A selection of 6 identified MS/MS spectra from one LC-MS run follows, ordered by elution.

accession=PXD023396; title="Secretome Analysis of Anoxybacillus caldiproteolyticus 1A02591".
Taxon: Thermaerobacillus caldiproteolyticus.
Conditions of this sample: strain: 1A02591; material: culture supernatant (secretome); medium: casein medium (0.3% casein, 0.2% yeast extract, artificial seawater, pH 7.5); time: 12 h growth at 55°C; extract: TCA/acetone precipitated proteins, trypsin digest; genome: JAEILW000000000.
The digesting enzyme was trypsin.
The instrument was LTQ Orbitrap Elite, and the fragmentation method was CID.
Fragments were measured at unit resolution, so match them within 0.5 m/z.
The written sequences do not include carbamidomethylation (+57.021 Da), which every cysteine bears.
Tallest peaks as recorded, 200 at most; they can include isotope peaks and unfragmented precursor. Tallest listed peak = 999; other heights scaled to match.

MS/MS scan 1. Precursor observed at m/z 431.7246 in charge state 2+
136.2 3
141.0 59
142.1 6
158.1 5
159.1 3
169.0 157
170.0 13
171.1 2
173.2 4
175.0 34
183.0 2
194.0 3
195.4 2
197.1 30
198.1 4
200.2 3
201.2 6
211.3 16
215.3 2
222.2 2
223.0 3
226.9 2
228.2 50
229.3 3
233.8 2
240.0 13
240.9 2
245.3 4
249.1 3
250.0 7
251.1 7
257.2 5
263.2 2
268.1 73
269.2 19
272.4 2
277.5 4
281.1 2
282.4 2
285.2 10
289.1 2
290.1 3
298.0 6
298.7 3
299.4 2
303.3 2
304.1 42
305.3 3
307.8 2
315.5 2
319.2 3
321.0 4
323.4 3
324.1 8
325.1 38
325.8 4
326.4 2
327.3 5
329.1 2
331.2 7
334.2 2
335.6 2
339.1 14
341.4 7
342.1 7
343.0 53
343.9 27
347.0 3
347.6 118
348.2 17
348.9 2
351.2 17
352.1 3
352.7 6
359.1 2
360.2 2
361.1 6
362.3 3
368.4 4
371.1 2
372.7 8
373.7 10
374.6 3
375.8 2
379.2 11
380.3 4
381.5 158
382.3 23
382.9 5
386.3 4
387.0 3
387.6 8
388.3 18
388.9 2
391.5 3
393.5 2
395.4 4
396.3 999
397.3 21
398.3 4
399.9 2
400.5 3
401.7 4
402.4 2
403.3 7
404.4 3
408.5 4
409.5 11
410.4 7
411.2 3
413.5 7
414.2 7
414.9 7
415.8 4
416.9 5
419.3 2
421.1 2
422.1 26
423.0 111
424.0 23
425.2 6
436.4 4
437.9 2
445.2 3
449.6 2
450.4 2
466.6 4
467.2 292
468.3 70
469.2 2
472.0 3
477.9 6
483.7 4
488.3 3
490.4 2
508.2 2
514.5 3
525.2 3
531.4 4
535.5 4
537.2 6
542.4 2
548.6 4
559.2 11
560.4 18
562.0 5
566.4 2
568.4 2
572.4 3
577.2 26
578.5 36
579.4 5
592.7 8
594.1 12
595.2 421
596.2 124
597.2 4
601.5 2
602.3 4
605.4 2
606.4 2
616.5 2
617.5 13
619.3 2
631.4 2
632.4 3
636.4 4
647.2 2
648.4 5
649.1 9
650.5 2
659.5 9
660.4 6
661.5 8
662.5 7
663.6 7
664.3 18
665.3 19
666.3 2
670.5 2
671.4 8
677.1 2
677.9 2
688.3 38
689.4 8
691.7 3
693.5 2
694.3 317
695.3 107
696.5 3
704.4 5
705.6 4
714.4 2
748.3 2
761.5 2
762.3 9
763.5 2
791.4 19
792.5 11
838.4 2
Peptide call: APVQYER (prob. 99%)
Modifications: none; Molecular formula: C38H59N11O12; Calculated mass: 861.4345 Da; Error: +0.2 ppm; Cleavages seen: 6 of 6; Taxon: Thermaerobacillus caldiproteolyticus; Measured neutral mass: 861.435 Da
Ion assignments: 141.0 -> a2; 169.0 -> b2; 175.0 -> y1; 268.1 -> b3; 304.1 -> y2; 347.6 -> y5++; 396.3 -> y6++; 423.0 -> parent-H2O++; 467.2 -> y3; 468.3 -> y3 isotope; 577.2 -> y4-H2O; 595.2 -> y4; 596.2 -> y4 isotope; 688.3 -> b6; 689.4 -> b6 isotope; 694.3 -> y5; 695.3 -> y5 isotope

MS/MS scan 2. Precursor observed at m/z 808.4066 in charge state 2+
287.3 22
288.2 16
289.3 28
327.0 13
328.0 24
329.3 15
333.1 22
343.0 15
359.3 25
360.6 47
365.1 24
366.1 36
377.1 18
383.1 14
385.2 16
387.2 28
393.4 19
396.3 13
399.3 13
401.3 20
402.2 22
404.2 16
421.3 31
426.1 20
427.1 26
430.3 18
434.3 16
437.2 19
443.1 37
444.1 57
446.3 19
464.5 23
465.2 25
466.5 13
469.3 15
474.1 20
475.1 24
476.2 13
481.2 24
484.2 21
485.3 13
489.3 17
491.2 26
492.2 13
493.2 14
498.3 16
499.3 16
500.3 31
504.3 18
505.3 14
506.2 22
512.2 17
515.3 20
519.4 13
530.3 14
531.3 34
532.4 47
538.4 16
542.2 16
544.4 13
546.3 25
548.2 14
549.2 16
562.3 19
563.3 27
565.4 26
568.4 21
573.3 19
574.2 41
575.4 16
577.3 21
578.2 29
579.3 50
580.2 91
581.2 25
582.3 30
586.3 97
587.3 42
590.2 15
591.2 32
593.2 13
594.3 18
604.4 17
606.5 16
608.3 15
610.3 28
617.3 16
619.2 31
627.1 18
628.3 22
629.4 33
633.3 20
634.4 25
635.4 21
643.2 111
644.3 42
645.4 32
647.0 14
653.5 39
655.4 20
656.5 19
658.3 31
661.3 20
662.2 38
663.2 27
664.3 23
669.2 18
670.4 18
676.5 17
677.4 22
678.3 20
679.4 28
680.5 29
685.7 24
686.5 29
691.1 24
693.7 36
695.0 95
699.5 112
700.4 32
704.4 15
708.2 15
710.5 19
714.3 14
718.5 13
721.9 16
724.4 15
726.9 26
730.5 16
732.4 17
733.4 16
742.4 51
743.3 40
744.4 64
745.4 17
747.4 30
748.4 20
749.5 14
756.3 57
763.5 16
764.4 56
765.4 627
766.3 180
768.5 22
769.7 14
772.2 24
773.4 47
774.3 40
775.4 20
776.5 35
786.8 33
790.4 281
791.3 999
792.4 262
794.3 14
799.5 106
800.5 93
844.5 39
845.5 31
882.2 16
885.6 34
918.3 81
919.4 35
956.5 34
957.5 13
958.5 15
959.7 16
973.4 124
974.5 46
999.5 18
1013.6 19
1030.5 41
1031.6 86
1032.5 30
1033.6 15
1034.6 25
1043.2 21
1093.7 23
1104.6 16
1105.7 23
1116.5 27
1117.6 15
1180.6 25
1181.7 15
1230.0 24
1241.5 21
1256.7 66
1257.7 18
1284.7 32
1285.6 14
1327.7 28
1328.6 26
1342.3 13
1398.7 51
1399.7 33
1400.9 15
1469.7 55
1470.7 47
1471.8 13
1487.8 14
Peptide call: RTEIGTWEGPEAAAK (prob. 90%)
Modifications: none; Molecular formula: C70H110N20O24; Calculated mass: 1614.8002 Da; Error: -1.0 ppm; Cleavages seen: 10 of 14; Taxon: Thermaerobacillus caldiproteolyticus; Measured neutral mass: 1614.799 Da
Ion assignments: 289.3 -> y3; 359.3 -> a3; 387.2 -> b3; 500.3 -> b4; 586.3 -> y6; 587.3 -> y6 isotope; 643.2 -> y7; 644.3 -> y7 isotope; 658.3 -> b6; 799.5 -> parent-H2O++; 844.5 -> b7; 956.5 -> b8-NH3; 957.5 -> b8-NH3 isotope; 973.4 -> b8; 974.5 -> b8 isotope; 1030.5 -> b9; 1116.5 -> y11; 1117.6 -> y11 isotope; 1256.7 -> b11; 1257.7 -> b11 isotope; 1327.7 -> b12; 1328.6 -> b12 isotope; 1398.7 -> b13; 1399.7 -> b13 isotope; 1469.7 -> b14; 1470.7 -> b14 isotope

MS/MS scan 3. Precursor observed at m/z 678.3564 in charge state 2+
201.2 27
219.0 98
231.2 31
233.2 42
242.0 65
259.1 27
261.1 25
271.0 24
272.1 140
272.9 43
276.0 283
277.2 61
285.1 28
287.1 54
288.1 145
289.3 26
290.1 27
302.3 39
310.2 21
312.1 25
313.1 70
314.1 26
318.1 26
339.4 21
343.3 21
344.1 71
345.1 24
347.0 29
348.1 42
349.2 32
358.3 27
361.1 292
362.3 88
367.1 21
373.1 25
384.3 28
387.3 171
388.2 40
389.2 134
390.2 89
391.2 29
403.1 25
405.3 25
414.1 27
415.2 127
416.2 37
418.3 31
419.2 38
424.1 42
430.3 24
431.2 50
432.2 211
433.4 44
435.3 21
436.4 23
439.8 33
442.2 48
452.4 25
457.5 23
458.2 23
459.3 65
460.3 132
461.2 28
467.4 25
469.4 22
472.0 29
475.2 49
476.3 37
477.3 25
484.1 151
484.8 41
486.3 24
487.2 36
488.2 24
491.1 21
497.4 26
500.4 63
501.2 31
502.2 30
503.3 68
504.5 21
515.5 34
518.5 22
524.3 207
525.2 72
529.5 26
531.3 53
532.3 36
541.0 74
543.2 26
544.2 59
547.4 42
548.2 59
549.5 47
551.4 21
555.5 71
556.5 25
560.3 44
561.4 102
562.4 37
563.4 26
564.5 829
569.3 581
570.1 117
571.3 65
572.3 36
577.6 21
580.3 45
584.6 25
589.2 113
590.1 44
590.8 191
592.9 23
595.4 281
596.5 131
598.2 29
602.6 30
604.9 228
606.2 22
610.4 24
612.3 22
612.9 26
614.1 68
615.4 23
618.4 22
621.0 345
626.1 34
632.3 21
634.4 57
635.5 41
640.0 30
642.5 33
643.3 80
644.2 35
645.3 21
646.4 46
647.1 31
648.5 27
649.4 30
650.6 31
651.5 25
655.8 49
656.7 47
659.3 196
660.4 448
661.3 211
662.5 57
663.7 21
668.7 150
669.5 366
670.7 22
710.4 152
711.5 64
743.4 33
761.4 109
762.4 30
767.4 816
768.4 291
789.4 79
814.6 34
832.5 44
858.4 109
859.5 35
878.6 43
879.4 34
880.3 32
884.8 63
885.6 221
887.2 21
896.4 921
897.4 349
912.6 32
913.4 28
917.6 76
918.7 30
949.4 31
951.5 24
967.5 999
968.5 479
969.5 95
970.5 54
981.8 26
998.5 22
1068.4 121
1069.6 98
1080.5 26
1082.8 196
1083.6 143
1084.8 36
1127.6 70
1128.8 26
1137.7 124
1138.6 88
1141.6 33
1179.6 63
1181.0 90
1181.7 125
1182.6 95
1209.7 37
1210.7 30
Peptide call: FAGLAEGDAHVIR (prob. 99%)
Modifications: none; Molecular formula: C60H94N18O18; Calculated mass: 1354.6993 Da; Error: -0.8 ppm; Cleavages seen: 12 of 12; Taxon: Thermaerobacillus caldiproteolyticus; Measured neutral mass: 1354.698 Da
Ion assignments: 219.0 -> b2; 276.0 -> b3; 288.1 -> y2; 387.3 -> y3; 388.2 -> y3 isotope; 389.2 -> b4; 432.2 -> a5; 460.3 -> b5; 461.2 -> b5 isotope; 524.3 -> y4; 525.2 -> y4 isotope; 569.3 -> y11++; 589.2 -> b6; 590.1 -> b6 isotope; 595.4 -> y5; 596.5 -> y5 isotope; 604.9 -> y12++; 646.4 -> b7; 669.5 -> parent-H2O++; 710.4 -> y6; 711.5 -> y6 isotope; 761.4 -> b8; 762.4 -> b8 isotope; 767.4 -> y7; 768.4 -> y7 isotope; 896.4 -> y8; 897.4 -> y8 isotope; 949.4 -> y9-H2O; 967.5 -> y9; 968.5 -> y9 isotope; 1068.4 -> b11; 1069.6 -> b11 isotope; 1137.7 -> y11; 1138.6 -> y11 isotope; 1181.7 -> b12; 1182.6 -> b12 isotope

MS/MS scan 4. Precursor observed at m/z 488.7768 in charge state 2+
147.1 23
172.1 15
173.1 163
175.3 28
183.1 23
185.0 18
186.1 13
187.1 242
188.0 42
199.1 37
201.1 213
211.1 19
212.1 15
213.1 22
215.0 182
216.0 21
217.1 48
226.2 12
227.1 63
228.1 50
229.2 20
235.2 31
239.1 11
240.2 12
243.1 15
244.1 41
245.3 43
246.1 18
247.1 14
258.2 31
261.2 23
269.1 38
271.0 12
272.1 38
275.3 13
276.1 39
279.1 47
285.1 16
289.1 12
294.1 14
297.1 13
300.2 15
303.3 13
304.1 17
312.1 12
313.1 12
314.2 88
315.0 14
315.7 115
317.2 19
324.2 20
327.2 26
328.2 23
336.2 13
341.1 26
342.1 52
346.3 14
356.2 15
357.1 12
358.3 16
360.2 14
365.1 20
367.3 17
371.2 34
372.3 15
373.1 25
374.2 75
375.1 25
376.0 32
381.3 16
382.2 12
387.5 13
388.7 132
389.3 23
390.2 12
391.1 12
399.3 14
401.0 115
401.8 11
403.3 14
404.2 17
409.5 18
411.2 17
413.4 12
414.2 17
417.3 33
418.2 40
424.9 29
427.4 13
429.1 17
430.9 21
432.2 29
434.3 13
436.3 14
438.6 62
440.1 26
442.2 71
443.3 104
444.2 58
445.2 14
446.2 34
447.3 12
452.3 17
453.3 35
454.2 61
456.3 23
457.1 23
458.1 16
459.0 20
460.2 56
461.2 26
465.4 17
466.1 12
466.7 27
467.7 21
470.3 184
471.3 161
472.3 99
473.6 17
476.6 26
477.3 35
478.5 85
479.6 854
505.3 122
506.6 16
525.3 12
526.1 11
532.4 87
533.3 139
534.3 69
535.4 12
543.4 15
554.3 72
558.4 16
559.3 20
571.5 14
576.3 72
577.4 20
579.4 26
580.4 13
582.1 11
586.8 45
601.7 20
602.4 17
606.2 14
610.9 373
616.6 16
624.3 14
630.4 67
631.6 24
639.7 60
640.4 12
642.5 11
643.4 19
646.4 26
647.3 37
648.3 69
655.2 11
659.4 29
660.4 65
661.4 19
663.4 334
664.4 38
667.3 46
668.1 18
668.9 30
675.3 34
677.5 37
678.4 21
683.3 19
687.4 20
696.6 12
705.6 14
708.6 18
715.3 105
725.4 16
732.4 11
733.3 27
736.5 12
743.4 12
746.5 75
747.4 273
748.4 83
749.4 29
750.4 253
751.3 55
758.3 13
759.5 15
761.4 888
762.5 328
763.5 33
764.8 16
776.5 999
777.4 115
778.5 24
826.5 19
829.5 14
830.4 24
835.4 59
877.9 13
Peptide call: ILSEYVPR (prob. 98%)
Modifications: none; Molecular formula: C45H73N11O13; Calculated mass: 975.5389 Da; Error: +0.1 ppm; Cleavages seen: 6 of 7; Taxon: Thermaerobacillus caldiproteolyticus; Measured neutral mass: 975.539 Da
Ion assignments: 175.3 -> y1; 227.1 -> b2; 272.1 -> y2; 314.2 -> b3; 371.2 -> y3; 443.3 -> b4; 479.6 -> parent-H2O++; 663.4 -> y5; 664.4 -> y5 isotope; 687.4 -> b6-H2O; 750.4 -> y6; 751.3 -> y6 isotope

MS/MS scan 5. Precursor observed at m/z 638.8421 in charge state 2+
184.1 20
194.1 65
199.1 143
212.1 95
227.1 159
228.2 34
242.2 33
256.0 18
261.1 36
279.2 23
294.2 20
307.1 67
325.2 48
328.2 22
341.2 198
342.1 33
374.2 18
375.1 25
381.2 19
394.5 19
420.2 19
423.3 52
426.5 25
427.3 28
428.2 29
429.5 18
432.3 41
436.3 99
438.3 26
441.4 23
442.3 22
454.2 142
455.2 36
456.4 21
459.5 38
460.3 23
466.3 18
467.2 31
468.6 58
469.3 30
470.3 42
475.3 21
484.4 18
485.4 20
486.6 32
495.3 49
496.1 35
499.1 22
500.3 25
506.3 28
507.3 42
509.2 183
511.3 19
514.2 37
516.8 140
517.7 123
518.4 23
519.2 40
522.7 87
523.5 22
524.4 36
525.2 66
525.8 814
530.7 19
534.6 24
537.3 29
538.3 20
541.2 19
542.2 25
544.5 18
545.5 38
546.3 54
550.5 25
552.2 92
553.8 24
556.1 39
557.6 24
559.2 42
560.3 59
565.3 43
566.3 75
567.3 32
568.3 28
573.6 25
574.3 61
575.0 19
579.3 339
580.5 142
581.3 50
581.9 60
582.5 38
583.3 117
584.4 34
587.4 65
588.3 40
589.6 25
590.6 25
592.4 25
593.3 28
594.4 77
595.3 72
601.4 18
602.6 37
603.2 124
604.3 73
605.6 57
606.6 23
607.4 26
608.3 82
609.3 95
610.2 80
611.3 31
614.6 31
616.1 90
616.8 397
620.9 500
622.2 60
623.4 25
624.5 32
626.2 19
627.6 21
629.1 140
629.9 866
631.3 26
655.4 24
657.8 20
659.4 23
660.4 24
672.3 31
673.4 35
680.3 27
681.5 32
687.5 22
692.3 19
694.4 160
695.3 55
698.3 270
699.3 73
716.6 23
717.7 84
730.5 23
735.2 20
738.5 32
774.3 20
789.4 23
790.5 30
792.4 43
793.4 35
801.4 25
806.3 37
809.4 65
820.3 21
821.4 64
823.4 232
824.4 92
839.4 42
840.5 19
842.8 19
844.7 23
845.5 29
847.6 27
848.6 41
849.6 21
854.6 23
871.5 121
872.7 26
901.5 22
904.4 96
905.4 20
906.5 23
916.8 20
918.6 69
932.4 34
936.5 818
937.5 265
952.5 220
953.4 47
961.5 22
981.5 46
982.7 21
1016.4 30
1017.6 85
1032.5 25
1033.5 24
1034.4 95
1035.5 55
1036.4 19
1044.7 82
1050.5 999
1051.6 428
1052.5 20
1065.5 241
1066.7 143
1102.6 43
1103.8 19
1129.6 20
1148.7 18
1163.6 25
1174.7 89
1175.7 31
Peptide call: IINPTTDVFEK (prob. 95%)
Modifications: none; Molecular formula: C58H93N13O19; Calculated mass: 1275.6711 Da; Error: -1.1 ppm; Cleavages seen: 5 of 10; Taxon: Thermaerobacillus caldiproteolyticus; Measured neutral mass: 1275.670 Da
Ion assignments: 199.1 -> a2; 227.1 -> b2; 341.2 -> b3; 423.3 -> y3; 438.3 -> b4; 525.8 -> y9++; 629.9 -> parent-H2O++; 839.4 -> y7; 840.5 -> y7 isotope; 936.5 -> y8; 937.5 -> y8 isotope; 1050.5 -> y9; 1051.6 -> y9 isotope; 1163.6 -> y10

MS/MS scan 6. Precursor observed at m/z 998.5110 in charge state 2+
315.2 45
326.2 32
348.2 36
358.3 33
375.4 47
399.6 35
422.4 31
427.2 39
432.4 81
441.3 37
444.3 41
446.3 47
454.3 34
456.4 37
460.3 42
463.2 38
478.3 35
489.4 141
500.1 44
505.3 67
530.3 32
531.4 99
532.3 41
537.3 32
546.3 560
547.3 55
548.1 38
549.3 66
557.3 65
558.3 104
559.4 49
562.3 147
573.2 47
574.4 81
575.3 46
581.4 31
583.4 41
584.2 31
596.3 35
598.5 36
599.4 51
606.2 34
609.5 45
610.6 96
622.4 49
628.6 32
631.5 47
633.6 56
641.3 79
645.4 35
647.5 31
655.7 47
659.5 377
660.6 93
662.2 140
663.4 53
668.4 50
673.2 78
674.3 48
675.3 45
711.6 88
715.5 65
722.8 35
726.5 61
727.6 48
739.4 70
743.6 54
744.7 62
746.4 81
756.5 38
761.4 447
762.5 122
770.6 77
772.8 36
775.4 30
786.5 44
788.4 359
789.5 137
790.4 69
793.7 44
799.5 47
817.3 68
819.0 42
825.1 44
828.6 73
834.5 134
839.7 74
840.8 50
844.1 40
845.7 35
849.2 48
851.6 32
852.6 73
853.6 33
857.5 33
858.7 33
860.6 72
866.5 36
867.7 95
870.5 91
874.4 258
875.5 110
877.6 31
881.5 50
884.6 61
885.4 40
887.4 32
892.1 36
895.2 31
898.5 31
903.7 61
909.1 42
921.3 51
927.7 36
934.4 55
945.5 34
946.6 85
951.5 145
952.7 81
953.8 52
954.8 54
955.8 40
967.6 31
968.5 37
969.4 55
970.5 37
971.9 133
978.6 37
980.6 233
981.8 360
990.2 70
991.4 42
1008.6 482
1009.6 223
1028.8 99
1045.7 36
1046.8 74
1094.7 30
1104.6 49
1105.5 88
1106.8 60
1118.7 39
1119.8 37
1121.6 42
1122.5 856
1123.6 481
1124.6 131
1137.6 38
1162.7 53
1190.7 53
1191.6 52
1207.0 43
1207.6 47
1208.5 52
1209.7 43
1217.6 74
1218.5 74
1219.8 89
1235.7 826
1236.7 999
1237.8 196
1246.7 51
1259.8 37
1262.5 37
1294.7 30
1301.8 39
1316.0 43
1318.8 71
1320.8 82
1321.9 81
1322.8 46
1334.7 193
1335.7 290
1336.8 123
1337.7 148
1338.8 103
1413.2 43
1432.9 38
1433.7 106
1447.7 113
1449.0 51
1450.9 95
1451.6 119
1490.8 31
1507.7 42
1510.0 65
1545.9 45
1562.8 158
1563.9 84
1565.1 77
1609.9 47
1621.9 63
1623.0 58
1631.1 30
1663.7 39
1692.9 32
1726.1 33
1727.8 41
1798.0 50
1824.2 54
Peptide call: AQAYDLVLNGYELGGGSLR (prob. 99%)
Modifications: none; Molecular formula: C88H138N24O29; Calculated mass: 1995.0062 Da; Error: +0.6 ppm; Cleavages seen: 12 of 18; Taxon: Thermaerobacillus caldiproteolyticus; Measured neutral mass: 1995.007 Da
Ion assignments: 432.4 -> y4; 489.4 -> y5; 546.3 -> y6; 547.3 -> y6 isotope; 645.4 -> b6-NH3; 659.5 -> y7; 660.6 -> y7 isotope; 662.2 -> b6; 761.4 -> b7; 762.5 -> b7 isotope; 788.4 -> y8; 789.5 -> y8 isotope; 857.5 -> b8-NH3; 874.4 -> b8; 875.5 -> b8 isotope; 951.5 -> y9; 952.7 -> y9 isotope; 1008.6 -> y10; 1009.6 -> y10 isotope; 1105.5 -> y11-NH3; 1122.5 -> y11; 1123.6 -> y11 isotope; 1208.5 -> b11; 1209.7 -> b11 isotope; 1217.6 -> y12-H2O; 1235.7 -> y12; 1334.7 -> y13; 1337.7 -> b12; 1338.8 -> b12 isotope; 1433.7 -> b13-NH3; 1447.7 -> y14; 1450.9 -> b13; 1490.8 -> b14-NH3; 1507.7 -> b14; 1562.8 -> y15; 1563.9 -> y15 isotope